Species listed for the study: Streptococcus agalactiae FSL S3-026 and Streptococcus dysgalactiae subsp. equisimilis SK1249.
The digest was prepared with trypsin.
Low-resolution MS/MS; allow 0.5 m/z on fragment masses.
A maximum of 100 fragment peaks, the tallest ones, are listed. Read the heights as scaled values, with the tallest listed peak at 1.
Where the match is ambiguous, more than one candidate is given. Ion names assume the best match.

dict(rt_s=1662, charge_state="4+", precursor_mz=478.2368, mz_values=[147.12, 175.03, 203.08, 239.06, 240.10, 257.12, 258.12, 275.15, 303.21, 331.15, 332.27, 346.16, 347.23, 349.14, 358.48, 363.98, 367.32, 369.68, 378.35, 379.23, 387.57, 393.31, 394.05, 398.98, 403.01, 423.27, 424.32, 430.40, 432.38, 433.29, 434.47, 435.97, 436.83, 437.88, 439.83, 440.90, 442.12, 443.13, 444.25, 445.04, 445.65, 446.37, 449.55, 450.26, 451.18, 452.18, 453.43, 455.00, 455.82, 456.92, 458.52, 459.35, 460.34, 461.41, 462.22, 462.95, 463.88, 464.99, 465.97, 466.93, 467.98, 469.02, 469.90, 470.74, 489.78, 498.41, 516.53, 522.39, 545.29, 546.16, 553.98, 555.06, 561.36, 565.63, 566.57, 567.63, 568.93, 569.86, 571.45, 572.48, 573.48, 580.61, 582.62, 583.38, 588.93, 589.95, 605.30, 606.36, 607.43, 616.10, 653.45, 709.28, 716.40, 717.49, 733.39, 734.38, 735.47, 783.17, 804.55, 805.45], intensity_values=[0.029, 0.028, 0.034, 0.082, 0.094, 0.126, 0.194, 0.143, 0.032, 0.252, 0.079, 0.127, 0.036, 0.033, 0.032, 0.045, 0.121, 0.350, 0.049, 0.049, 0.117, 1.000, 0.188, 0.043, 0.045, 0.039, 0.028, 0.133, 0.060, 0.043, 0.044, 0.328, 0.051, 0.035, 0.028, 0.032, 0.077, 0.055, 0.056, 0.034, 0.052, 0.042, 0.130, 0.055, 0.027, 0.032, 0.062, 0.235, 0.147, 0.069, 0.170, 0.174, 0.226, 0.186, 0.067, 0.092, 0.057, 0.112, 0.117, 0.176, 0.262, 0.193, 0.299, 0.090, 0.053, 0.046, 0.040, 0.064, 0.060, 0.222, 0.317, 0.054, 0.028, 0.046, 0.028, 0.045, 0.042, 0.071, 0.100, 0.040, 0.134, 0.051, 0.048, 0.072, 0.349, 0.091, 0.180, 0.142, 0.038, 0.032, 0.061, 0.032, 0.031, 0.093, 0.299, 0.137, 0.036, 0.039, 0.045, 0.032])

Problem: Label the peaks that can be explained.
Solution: 147.12 -> y1 +K; 275.15 -> y2 +Q; 346.16 -> y3 +A; 605.30 -> y5 +QM; 733.39 -> y6 +Q; 466.93 -> y8²⁺ +QA; 571.45 -> y15³⁺; 450.26 -> b4; 553.98 -> b10²⁺; 717.49 -> b13²⁺ +AQQ; 257.12 -> y2-H2O; 258.12 -> y2-NH3; 734.38 -> y6 isotope

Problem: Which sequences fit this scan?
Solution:
1) VVNHVNSNNQAQQMAQK	firm, 99%

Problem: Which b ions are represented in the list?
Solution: b4, b10 and b13.

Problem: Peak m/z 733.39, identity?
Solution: m/z 733.39, ion y6, the last 6 residues (QQMAQK), charge 1+.